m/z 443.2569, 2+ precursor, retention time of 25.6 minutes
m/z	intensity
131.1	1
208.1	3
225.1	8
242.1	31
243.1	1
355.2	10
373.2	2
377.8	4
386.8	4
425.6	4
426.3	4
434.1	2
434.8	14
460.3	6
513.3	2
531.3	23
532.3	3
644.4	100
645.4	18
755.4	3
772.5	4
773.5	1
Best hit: IQLASPEK
Probability: 0.99
Modifications: none
Monoisotopic mass: 884.4967 Da
Precursor error: +2.8 ppm
Backbone bonds with an ion: 5 of 7
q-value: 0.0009
Residues whose order the peaks leave open: P6-K8
Assigned peaks:
ion	m/z
y3	373.2
y4	460.3
y5	531.3
y6	644.4
y7	772.5
y7++	386.8
b2	242.1
b4	426.3
y7-NH3	755.4
y7-H2O++	377.8
b2-NH3	225.1
b3 or y3-H2O	355.2
y5 M+1	532.3
y6 M+1	645.4
y7 M+1	773.5

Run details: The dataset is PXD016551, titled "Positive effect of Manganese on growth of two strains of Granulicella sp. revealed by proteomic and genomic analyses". The sample analysed here came from Granulicella sp. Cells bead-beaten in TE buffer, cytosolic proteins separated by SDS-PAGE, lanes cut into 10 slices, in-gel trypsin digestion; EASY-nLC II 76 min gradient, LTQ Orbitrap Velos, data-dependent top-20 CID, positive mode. Conditions of this sample: strain: WH15; genome: CP042596; material: cells (cytosolic protein extract); time: day 4 of growth; medium: PSYL5 medium. The digesting enzyme was trypsin. Spectra were recorded on LTQ Orbitrap Velos using CID fragmentation. Low-resolution MS/MS; allow 0.5 m/z on fragment masses.